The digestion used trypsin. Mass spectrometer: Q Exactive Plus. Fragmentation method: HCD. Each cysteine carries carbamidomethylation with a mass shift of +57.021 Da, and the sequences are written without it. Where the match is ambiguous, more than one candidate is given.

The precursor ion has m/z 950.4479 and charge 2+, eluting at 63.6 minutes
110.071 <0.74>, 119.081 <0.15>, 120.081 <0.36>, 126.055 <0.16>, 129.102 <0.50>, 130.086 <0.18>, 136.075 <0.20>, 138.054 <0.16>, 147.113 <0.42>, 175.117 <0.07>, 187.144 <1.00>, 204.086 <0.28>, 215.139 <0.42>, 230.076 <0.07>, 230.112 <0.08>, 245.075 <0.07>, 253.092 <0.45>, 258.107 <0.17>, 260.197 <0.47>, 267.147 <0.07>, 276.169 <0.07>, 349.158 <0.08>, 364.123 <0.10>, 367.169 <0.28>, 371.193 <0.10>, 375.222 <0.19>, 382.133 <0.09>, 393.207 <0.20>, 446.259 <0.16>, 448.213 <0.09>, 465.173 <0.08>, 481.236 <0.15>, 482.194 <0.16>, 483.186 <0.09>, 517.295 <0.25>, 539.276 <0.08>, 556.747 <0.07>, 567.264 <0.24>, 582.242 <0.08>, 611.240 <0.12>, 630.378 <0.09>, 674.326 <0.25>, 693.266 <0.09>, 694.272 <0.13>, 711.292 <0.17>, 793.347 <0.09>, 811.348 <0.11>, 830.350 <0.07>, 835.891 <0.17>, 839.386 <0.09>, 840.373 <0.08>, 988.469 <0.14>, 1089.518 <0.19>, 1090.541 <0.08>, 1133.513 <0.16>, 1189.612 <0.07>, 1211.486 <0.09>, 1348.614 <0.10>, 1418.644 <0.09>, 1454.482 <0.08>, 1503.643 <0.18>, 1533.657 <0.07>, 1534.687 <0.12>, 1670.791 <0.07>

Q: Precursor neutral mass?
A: Computed: 1898.881 Da. Method: (m/z − 1.00728) × 2.

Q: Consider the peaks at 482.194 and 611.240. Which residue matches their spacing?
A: A gap of 129.046 fits glutamate (E), residue mass 129.043.

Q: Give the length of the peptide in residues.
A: It contains 17 residues.

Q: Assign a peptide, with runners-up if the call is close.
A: TQHDETVTNDEIAADLK 99%

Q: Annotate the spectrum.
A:
- 110.071: immonium H
- 129.102: y1-H2O
- 260.197: y2
- 147.113: y1
- 367.169: b3
- 517.295: y5
- 375.222: y3
- 130.086: y1-NH3
- 258.107: AAD internal
- 835.891: y15 2+
- 482.194: b4
- 446.259: y4
- 694.272: b6-H2O
- 611.240: b5
- 811.348: b7
- 364.123: HDE-H2O internal
- 371.193: IAAD internal
- 793.347: b7-H2O
- 630.378: y6
- 382.133: HDE internal
- 349.158: b3-H2O
- 230.112: b2
- 465.173: b4-NH3
- 1670.791: y15

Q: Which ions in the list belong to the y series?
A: y1, y2, y3, y4, y5, y6 and y15.